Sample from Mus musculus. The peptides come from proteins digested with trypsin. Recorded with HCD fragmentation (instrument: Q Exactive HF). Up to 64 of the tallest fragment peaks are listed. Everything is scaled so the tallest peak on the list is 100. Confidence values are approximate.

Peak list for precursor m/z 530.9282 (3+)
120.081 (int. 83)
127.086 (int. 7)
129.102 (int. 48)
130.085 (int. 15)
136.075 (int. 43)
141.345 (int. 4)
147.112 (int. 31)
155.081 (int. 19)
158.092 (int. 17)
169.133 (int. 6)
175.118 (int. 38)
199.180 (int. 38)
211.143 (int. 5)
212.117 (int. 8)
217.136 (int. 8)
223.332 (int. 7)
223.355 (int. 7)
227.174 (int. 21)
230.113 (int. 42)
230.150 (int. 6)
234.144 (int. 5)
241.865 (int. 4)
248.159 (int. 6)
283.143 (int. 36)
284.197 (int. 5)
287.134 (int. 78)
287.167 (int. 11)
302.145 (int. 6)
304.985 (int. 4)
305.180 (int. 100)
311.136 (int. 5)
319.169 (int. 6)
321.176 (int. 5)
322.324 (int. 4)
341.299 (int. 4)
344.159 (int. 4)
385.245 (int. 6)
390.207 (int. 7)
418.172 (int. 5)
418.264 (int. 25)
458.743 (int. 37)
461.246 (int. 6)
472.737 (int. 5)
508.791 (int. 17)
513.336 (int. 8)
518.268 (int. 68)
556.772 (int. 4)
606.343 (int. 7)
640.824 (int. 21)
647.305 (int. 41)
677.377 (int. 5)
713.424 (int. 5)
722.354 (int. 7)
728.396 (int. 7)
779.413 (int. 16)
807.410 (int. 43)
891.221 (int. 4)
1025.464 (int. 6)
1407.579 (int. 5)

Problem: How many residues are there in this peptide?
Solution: Peptide length = 15 residues.

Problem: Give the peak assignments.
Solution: {"175.118": "y(1)", "319.169": "y(3)", "390.207": "y(4)", "461.246": "y(5)", "518.268": "y(6)", "647.305": "y(7)", "1025.464": "y(11)", "640.824": "y(13)++", "722.354": "y(14)++", "311.136": "b(2)", "807.410": "b(7)", "472.737": "b(8)++", "158.092": "y(1)-NH3", "302.145": "y(3)-NH3", "556.772": "b(10)-H2O++", "283.143": "a(2)", "779.413": "a(7)", "230.113": "int(AAS)", "287.134": "int(GAAS)", "120.081": "imm F", "136.075": "imm Y"}

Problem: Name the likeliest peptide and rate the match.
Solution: FYVRPSGHEGAASGR
Probability: 0.99
Runners-up: none